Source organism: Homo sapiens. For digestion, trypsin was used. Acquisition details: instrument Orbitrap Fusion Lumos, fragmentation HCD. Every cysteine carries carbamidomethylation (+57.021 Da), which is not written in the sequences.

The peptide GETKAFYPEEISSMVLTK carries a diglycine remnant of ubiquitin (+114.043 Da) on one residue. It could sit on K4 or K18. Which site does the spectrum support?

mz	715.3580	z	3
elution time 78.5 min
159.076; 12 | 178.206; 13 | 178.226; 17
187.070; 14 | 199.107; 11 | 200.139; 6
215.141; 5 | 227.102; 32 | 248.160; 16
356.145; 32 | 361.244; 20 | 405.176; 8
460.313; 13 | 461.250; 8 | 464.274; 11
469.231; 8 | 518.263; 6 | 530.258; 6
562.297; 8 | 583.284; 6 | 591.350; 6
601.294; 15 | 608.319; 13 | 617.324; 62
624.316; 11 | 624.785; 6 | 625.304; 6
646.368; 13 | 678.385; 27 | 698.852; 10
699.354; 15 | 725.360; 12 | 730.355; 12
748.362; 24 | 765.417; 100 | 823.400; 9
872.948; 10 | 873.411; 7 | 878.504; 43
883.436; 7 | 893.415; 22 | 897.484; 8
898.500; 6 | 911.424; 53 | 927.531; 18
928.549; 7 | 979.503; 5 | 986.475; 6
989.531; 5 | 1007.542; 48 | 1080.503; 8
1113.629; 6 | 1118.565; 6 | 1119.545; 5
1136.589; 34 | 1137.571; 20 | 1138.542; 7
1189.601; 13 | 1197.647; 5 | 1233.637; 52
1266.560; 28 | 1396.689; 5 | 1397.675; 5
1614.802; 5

y11^2 at 617.324, y7 at 765.417 and b7 at 911.424 can be explained by K4 but not by K18. The modification is placed on K4, which gives GETK(gg)AFYPEEISSMVLTK.

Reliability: confident, 99%
Peak labels: 159.076 a2; 187.070 b2; 199.107 int(PE-CO); 215.141 int(LT); 227.102 int(PE); 248.160 y2; 356.145 int(PEE); 361.244 y3; 405.176 int(SSMV); 460.313 y4; 461.250 int(K(gg)AF); 469.231 int(PEEI); 530.258 b4; 562.297 int(TK(gg)AF); 583.284 b5-H2O; 591.350 y5; 601.294 b5; 608.319 y11-H2O^2; 617.324 y11^2; 624.316 int(K(gg)AFY); 624.785 b10-H2O^2; 678.385 y6; 698.852 y12^2; 699.354 y12^2+i; 730.355 b6-H2O; 748.362 b6; 765.417 y7; 878.504 y8; 883.436 a7; 893.415 b7-H2O; 911.424 b7; 979.503 y16^2; 989.531 y9-H2O; 1007.542 y9; 1118.565 y10-H2O; 1119.545 y10-NH3; 1136.589 y10; 1233.637 y11; 1266.560 b10; 1396.689 y12; 1614.802 y14